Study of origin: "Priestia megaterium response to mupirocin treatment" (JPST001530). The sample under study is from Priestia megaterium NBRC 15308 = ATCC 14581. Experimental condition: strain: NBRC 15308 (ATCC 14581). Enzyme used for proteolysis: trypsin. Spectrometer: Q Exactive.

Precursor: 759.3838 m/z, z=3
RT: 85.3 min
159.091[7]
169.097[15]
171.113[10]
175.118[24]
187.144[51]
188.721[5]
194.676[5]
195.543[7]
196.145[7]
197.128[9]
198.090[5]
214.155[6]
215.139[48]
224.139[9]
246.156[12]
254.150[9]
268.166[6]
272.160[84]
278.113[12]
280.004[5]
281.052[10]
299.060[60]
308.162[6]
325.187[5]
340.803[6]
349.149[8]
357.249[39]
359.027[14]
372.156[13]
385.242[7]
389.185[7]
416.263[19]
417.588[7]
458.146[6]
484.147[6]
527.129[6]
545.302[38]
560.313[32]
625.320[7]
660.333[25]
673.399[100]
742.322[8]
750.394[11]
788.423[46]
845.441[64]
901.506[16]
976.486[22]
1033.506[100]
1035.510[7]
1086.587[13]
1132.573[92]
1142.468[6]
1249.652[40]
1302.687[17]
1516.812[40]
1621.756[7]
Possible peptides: {"QLM(ox)QQDPAVYNAIKDELQR": 0.99}
Monoisotopic mass: 2275.1267 Da; Mass error: +1.3 ppm; Intensity explained: 28%; Bond coverage: 10 of 18; Measured neutral mass: 2275.130 Da
Labelled peaks:
  175.118 y1
  416.263 y3
  545.302 y4
  660.333 y5
  788.423 y6
  901.506 y7
  1086.587 y9
  1249.652 y10
  625.320 y10++
  1516.812 y13
  389.185 b3
  750.394 y13-NH3++
  224.139 b2-H2O
  325.187 b3-CH4SO
  372.156 b3-NH3
  742.322 b6-H2O
  214.155 a2
  268.166 int(PAV)
  349.149 int(YNA)
Probably mixed in: TLGIVGMGDIGSAVAR [z=2] - b2 215.139, y2 246.156, b3 272.160, b4 385.242, y6 560.313, y7 673.399, y9 845.441, y10 976.486, y11 1033.506, y12 1132.573, y14 1302.687